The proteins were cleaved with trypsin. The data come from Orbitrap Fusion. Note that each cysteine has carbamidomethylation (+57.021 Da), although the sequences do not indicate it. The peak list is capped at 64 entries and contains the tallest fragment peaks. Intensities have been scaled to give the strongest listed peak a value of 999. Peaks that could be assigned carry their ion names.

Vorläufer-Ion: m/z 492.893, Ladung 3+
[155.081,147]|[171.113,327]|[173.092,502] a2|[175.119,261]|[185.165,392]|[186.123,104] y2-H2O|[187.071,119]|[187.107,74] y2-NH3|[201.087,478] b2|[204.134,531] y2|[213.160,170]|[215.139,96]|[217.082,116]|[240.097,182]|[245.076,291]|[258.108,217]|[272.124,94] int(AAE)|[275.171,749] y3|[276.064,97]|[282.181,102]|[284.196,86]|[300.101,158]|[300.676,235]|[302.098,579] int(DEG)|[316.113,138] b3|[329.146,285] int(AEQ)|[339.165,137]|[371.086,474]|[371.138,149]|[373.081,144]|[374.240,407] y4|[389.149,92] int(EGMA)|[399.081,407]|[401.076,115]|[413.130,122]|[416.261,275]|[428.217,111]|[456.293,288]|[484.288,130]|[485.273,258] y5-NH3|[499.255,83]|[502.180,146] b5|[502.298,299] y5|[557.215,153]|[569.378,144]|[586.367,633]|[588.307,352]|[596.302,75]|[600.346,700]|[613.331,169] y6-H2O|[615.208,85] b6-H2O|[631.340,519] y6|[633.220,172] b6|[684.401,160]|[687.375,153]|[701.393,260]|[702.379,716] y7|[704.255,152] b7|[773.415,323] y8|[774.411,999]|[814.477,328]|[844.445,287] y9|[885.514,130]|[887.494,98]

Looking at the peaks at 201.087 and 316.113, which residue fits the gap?
The gap is 115.026, which matches aspartate (D), residue mass 115.027.

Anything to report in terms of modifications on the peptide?
No.

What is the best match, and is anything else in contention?
AEDEGMAAAEQVAGK
Conf.: 0.99
Runners-up: none in contention
Probably mixed in: VALTPQSLR, 2+, precursor 492.80. Ions: b2 = 171.113, y1 = 175.119, b3 = 284.196, y5 = 600.346, y6 = 701.393, y7 = 814.477, y8 = 885.514